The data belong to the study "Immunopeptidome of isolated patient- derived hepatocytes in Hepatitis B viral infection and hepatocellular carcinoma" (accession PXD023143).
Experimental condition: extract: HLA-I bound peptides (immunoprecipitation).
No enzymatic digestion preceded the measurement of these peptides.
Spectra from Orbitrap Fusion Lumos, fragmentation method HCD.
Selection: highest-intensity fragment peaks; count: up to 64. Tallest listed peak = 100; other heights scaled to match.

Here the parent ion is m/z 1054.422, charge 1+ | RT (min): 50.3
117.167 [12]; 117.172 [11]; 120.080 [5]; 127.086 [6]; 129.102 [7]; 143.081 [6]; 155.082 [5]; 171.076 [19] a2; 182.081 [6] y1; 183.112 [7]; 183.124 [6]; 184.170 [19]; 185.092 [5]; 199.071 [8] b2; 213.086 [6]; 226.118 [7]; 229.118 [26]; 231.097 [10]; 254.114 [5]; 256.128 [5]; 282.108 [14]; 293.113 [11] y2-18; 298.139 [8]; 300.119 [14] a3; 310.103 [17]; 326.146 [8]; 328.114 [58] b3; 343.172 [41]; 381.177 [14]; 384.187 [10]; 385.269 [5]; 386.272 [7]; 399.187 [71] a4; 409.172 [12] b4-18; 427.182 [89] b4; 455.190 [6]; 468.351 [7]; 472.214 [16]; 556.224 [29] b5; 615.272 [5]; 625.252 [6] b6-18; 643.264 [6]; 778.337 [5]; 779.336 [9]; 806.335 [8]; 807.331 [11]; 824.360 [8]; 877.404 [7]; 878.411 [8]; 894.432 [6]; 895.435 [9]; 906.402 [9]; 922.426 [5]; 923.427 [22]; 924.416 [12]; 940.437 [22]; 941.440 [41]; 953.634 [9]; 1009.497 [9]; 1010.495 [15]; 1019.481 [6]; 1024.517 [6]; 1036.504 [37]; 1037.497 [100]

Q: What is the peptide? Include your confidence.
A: (-17.03)-QSEVESTEY
Match confidence: 0.99

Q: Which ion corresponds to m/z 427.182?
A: The annotation at m/z 427.182 is b4, which stands for the first 4 residues (QSEV), charge 1+.

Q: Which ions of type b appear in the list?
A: b2, b3, b4 and b5.

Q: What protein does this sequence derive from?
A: Caprin-1 (CAPRIN1, Q14444), residues 286 to 294.

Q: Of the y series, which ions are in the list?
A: y1.